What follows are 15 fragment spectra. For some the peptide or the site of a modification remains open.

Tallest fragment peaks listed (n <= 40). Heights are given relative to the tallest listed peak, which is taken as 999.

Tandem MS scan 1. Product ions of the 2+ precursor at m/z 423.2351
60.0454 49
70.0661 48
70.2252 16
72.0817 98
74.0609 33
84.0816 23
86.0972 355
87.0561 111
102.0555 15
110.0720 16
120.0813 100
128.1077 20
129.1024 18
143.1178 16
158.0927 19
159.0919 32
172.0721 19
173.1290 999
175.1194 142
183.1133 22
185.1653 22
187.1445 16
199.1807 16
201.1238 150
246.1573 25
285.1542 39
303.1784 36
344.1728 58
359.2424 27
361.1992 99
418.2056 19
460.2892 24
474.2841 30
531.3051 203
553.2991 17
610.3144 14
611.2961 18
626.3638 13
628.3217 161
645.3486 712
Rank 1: SLNGLWR
Reliability: good
Chemical formula: C38H60N12O10 | Explained intensity: 83% | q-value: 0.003
What each peak is:
y1	175.1194
y2	361.1992
y3	474.2841
y4	531.3051
y5	645.3486
b2	201.1238
y1-NH3	158.0927
y2-NH3	344.1728
y5-NH3	628.3217
b2-H2O	183.1133
a1	60.0454
a2	173.1290
int. NG	172.0721
int. LNG	285.1542
Imm-L/I	86.0972
Imm-N	87.0561
Imm-W	159.0919

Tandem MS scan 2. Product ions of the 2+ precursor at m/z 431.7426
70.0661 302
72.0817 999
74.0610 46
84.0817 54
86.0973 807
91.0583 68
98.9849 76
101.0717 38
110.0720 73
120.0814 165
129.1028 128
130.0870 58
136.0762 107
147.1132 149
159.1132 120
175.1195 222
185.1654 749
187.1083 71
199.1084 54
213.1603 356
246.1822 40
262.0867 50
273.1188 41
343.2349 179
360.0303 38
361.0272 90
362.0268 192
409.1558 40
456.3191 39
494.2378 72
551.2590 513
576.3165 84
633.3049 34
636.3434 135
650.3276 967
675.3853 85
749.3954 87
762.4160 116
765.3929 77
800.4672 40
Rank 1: LVVGGFDR
Reliability: good
Chemical formula: C39H63N11O11 | Explained intensity: 66% | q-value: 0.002
What each peak is:
y1	175.1195
y4	494.2378
y5	551.2590
y6	650.3276
y7	749.3954
b2	213.1603
y2-NH3	273.1188
y6-NH3	633.3049
a2	185.1654
Imm-V	72.0817
Imm-L/I	86.0973
Imm-F	120.0814

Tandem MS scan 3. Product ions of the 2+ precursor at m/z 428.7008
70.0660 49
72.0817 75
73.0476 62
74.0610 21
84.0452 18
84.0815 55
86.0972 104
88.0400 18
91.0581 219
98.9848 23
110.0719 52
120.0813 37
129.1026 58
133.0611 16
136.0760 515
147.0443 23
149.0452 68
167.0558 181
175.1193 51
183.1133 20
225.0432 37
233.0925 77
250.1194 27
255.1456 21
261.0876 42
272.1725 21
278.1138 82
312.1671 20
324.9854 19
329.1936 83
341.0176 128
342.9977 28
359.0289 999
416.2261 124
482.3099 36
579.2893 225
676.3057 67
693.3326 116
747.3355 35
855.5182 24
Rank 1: YNYSGPR
Reliability: firm
Chemical formula: C38H53N11O12 | Explained intensity: 37% | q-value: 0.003
What each peak is:
y1	175.1193
y2	272.1725
y3	329.1936
y4	416.2261
y5	579.2893
y6	693.3326
b2	278.1138
y2-NH3	255.1456
y3-NH3	312.1671
y6-NH3	676.3057
b2-NH3	261.0876
a2	250.1194
Imm-P	70.0660
Imm-Y	136.0760

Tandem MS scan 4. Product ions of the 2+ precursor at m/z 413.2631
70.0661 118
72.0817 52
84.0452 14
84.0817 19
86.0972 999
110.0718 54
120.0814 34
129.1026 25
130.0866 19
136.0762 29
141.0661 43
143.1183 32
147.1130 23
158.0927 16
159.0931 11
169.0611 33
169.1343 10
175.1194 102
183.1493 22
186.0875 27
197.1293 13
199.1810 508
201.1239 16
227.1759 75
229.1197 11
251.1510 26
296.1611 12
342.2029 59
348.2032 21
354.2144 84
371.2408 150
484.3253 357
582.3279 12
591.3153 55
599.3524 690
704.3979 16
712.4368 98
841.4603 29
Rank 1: LIDLPVR
Reliability: good
Chemical formula: C38H68N10O10 | Explained intensity: 86% | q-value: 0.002
What each peak is:
y1	175.1194
y3	371.2408
y4	484.3253
y5	599.3524
y6	712.4368
b2	227.1759
b3	342.2029
y1-NH3	158.0927
y3-NH3	354.2144
y5-NH3	582.3279
a2	199.1810
int. PV-CO	169.1343
int. PV	197.1293
int. ID-CO	201.1239
int. ID	229.1197
Imm-P	70.0661
Imm-V	72.0817
Imm-L/I	86.0972

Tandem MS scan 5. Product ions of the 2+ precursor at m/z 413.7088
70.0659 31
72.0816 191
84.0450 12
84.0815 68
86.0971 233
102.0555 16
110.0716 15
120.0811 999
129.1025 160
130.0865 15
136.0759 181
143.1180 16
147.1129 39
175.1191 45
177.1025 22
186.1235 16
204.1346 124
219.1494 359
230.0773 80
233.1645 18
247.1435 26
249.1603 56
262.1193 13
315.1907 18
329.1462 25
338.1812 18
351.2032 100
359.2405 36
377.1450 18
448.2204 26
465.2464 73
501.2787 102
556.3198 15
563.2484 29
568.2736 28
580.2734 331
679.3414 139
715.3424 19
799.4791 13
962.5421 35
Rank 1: FVDNFGK
Reliability: firm
Chemical formula: C39H55N9O11 | Explained intensity: 75% | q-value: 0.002
What each peak is:
y1	147.1129
y2	204.1346
y3	351.2032
y4	465.2464
y5	580.2734
y6	679.3414
b2	247.1435
y1-H2O	129.1025
y1-NH3	130.0865
y2-H2O	186.1235
y4-NH3	448.2204
y5-NH3	563.2484
a2	219.1494
int. DN	230.0773
int. NF	262.1193
int. VDN	329.1462
int. DNF	377.1450
Imm-V	72.0816
Imm-K-NH3	84.0815
Imm-F	120.0811

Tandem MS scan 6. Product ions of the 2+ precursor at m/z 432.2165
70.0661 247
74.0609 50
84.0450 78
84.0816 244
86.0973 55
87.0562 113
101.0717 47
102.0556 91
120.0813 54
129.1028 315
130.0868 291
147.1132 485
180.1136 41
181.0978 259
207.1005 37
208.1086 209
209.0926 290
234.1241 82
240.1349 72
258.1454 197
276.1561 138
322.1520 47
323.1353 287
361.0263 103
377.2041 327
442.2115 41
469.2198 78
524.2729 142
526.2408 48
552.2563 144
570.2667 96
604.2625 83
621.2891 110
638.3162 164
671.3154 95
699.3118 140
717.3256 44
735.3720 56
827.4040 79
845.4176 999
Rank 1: QPNFTEK
Reliability: firm
Chemical formula: C38H58N10O13 | Explained intensity: 67% | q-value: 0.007
What each peak is:
y1	147.1132
y2	276.1561
y3	377.2041
y4	524.2729
y5	638.3162
y6	735.3720
b6	717.3256
y1-H2O	129.1028
y1-NH3	130.0868
y2-H2O	258.1454
y5-NH3	621.2891
b2-H2O	208.1086
b2-NH3	209.0926
b3-H2O	322.1520
b3-NH3	323.1353
b4-H2O	469.2198
b5-H2O	570.2667
b6-H2O	699.3118
a1	101.0717
Imm-P	70.0661
Imm-T	74.0609
Imm-E-H2O	84.0450
Imm-K-NH3	84.0816
Imm-N	87.0562
Imm-E	102.0556
Imm-F	120.0813

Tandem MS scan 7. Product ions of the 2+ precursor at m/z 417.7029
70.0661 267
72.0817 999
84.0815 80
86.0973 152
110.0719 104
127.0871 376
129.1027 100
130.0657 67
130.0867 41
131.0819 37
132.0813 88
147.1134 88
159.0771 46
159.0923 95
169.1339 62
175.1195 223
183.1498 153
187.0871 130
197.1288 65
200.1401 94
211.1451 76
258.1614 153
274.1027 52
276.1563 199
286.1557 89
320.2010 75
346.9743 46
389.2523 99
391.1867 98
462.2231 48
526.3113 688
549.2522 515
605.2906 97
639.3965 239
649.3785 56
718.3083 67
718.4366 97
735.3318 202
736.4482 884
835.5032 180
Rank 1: VWSADEK
Reliability: firm
Chemical formula: C37H55N9O13 | Explained intensity: 39% | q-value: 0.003
What each peak is:
y1	147.1134
y2	276.1563
y3	391.1867
y4	462.2231
y5	549.2522
y6	735.3318
b2	286.1557
y1-H2O	129.1027
y1-NH3	130.0867
y6-NH3	718.3083
a2	258.1614
int. SAD	274.1027
Imm-V	72.0817
Imm-K-NH3	84.0815
Imm-W	159.0923

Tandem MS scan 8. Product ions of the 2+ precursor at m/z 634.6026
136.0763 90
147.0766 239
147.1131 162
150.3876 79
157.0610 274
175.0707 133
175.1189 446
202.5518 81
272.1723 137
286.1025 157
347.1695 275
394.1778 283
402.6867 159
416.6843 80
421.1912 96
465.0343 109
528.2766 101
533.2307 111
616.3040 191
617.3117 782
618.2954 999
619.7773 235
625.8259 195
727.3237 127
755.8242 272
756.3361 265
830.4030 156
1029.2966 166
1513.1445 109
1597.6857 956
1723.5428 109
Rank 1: no peptide assigned

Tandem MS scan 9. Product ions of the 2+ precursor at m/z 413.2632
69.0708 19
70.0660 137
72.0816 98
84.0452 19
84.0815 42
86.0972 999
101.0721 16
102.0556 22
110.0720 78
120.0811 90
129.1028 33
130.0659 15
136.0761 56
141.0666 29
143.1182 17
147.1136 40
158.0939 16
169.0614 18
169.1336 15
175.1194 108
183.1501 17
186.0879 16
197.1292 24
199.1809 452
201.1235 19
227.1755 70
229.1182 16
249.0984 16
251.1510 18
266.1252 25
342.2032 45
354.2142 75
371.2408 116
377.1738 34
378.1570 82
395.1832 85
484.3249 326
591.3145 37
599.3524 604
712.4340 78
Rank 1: LIDLPVR
Reliability: fair
What each peak is:
y1	175.1194
y3	371.2408
y4	484.3249
y5	599.3524
y6	712.4340
b2	227.1755
b3	342.2032
y1-NH3	158.0939
y3-NH3	354.2142
a2	199.1809
int. PV-CO	169.1336
int. PV	197.1292
int. ID-CO	201.1235
int. ID	229.1182
Imm-P	70.0660
Imm-V	72.0816
Imm-L/I	86.0972

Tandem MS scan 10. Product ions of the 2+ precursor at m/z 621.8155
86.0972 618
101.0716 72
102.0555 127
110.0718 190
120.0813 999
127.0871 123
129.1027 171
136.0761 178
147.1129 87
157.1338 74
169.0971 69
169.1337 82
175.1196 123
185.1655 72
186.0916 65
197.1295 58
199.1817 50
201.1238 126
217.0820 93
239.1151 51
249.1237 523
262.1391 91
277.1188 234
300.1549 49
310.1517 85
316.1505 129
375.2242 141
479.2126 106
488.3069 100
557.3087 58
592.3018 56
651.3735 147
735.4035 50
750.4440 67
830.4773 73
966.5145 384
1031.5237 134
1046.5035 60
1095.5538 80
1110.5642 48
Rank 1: unknown

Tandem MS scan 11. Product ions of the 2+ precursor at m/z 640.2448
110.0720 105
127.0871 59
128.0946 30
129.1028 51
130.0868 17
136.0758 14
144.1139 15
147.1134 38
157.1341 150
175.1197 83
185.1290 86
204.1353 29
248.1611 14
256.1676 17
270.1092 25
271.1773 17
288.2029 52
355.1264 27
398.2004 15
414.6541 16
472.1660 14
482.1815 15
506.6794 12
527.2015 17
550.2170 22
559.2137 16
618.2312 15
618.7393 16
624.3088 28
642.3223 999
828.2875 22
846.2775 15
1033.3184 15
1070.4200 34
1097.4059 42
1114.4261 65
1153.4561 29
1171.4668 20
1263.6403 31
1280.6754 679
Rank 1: no peptide assigned

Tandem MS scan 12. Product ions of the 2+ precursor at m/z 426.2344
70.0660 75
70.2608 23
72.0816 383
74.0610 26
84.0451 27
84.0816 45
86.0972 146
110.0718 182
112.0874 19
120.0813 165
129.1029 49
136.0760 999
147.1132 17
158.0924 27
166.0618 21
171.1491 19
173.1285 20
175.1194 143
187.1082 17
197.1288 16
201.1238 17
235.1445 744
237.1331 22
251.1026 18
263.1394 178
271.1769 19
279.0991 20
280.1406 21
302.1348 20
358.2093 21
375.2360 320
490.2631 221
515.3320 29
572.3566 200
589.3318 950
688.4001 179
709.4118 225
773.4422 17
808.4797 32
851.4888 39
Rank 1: YVVDSLR
Reliability: good
Chemical formula: C38H62N10O12 | Explained intensity: 77% | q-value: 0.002
What each peak is:
y1	175.1194
y3	375.2360
y4	490.2631
y5	589.3318
y6	688.4001
b2	263.1394
y1-NH3	158.0924
y2-NH3	271.1769
y3-NH3	358.2093
a2	235.1445
int. SL-CO	173.1285
int. SL	201.1238
int. VDS	302.1348
Imm-V	72.0816
Imm-L/I	86.0972
Imm-R-NH3	112.0874
Imm-Y	136.0760

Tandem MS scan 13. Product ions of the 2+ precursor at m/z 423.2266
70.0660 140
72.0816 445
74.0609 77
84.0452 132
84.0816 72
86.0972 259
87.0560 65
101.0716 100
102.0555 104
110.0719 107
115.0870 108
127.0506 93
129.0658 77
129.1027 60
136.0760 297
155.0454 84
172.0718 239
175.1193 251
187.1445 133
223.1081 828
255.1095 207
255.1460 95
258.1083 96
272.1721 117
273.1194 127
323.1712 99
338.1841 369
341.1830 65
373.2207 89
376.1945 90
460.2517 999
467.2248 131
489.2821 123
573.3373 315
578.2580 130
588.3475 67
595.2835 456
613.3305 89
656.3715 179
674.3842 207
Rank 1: GNTISTPR
Reliability: firm
Chemical formula: C34H60N12O13 | Explained intensity: 45% | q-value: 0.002
What each peak is:
y1	175.1193
y2	272.1721
y3	373.2207
y4	460.2517
y5	573.3373
y6	674.3842
b2	172.0718
b3	273.1194
y2-NH3	255.1460
y6-H2O	656.3715
b2-NH3	155.0454
b3-H2O	255.1095
Imm-P	70.0660
Imm-T	74.0609
Imm-L/I	86.0972
Imm-N	87.0560

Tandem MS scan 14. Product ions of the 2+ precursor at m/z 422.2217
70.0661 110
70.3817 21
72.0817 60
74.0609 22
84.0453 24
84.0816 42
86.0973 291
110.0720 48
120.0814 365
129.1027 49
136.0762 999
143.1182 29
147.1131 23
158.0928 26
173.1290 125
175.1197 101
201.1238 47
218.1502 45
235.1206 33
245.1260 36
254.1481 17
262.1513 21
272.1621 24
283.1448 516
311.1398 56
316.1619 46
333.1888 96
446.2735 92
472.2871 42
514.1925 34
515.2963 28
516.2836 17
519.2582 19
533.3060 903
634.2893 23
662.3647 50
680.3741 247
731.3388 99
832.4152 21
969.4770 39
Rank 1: YFSLASR
Reliability: firm
Chemical formula: C39H58N10O11 | Explained intensity: 84% | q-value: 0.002
What each peak is:
y1	175.1197
y2	262.1513
y3	333.1888
y4	446.2735
y5	533.3060
y6	680.3741
b2	311.1398
y1-NH3	158.0928
y2-NH3	245.1260
y3-NH3	316.1619
y5-H2O	515.2963
y5-NH3	516.2836
y6-H2O	662.3647
a2	283.1448
int. SL-CO	173.1290
int. SL	201.1238
int. SLA	272.1621
Imm-L/I	86.0973
Imm-F	120.0814
Imm-Y	136.0762

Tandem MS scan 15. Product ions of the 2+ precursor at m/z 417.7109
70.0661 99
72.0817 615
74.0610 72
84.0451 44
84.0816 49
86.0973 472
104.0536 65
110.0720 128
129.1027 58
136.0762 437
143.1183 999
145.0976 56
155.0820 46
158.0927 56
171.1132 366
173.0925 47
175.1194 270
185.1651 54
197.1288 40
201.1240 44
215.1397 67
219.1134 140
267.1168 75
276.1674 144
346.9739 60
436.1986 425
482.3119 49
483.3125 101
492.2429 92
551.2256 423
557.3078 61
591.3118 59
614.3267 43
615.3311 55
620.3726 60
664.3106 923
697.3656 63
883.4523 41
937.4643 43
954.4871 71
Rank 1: AVLDTC[Carbamidomethyl]R
Reliability: fair
What each peak is:
y1	175.1194
y3	436.1986
y4	551.2256
y5	664.3106
b2	171.1132
y1-NH3	158.0927
a2	143.1183
Imm-V	72.0817
Imm-T	74.0610
Imm-L/I	86.0973

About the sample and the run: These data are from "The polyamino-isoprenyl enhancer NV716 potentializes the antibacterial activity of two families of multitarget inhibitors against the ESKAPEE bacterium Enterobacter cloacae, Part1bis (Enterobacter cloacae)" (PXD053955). Sample organism: Enterobacter cloacae. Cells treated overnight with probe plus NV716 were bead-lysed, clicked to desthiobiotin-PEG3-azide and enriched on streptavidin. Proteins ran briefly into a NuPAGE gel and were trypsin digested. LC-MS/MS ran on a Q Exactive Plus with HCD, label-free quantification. Digested with trypsin. MS used: Q Exactive Plus. These are deconvoluted peaks, so an ion of higher charge, the precursor included, can appear at its 1+ m/z.